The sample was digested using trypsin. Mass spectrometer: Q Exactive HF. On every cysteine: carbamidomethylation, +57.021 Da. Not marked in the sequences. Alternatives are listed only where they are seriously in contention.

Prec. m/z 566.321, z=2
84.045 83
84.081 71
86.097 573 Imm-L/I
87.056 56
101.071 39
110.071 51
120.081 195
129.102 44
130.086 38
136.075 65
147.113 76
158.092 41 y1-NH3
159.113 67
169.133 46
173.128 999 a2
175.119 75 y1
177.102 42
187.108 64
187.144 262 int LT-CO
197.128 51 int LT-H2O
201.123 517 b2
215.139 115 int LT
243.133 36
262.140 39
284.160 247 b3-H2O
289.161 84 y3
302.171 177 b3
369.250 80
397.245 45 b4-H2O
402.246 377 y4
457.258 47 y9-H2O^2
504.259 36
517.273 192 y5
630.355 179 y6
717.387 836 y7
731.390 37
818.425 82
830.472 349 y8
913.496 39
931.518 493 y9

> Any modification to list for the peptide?
No.

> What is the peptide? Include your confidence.
SLTLSLDLGGR
Confidence in the match: firm, 99%

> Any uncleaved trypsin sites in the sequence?
Count: 0.